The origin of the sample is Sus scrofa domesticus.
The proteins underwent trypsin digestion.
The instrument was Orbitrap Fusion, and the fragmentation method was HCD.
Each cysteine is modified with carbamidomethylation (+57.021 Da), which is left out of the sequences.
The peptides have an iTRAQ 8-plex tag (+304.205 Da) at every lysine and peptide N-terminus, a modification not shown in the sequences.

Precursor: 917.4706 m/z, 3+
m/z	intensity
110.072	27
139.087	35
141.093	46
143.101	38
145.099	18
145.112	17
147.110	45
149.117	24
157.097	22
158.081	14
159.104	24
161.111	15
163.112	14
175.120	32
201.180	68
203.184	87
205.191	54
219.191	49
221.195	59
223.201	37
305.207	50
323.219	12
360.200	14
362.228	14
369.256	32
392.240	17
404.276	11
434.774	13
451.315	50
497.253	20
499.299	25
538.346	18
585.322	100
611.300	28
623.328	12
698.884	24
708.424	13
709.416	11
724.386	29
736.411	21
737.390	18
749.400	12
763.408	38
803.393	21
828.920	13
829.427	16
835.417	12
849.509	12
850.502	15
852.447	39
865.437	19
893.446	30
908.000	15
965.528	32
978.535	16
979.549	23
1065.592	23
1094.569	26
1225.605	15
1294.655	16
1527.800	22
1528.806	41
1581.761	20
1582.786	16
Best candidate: KMEGDLNEMEIQLNHANR (0.99)
Mods: only the fixed ones
Error: -7.3 ppm
Bond coverage: 14 of 17
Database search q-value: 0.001
Neutral mass: 2749.390 Da
Order not fixed by the main ion series: G4-D5, L6-N7, A16-N17
Peak labels: 110.072 imm(H), 175.120 y1+, 360.200 y3+, 369.256 b1++, 434.774 b2++, 497.253 y4+, 499.299 b3++, 585.322 b5++, 611.300 y5+, 698.884 b7++, 724.386 y6+, 763.408 b8++, 828.920 b9++, 829.427 b9++ isotope, 835.417 y7-NH3+, 852.447 y7+, 893.446 b10++, 965.528 y8+, 1094.569 y9+, 1225.605 y10+, 1581.761 y13+